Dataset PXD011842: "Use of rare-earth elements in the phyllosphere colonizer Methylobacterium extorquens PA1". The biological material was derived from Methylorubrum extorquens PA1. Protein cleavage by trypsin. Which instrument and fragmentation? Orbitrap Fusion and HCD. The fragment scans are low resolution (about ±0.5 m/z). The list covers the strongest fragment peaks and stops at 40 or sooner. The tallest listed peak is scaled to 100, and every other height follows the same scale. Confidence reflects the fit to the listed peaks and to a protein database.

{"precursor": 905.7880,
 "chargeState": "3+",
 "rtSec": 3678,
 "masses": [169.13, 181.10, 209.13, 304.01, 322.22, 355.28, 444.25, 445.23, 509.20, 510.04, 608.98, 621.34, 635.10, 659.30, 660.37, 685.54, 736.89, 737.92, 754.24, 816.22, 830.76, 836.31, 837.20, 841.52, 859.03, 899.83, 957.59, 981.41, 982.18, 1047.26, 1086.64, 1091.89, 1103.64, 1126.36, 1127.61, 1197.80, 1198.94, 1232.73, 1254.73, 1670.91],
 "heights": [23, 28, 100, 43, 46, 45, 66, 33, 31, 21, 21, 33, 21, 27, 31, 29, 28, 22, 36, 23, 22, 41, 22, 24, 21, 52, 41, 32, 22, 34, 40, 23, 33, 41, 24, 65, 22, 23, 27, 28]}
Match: HAISTIMPGHPVQLFEPDETAPEKA
Confidence: fairly confident
Molecular formula: C121H187N31O38S
Theoretical neutral mass: 2714.3374 Da
Intensity explained: 54%
Backbone bonds with an ion: 11 of 24
Source protein: RNA-binding protein Hfq (hfq, A9W6K8)
Taxon: Methylorubrum extorquens
Observed mass: 2714.342 Da
Order taken from the database: H1-A2, S4-T5, P8-H10, P11-V12, L14-F15, P17-A21, P22-A25
Assigned peaks: b2 209.13, y4 444.25, y22^2+ 1197.80, precursor-18^3+ 899.83, b3 322.22, y9 957.59, y15^2+ 836.31, y10 1086.64, b7 754.24, y19^2+ 1047.26, y20^2+ 1103.64, b12^2+ 621.34, y18^2+ 981.41, b13^2+ 685.54, a2 181.10, y15 1670.91, b21-18^2+ 1127.61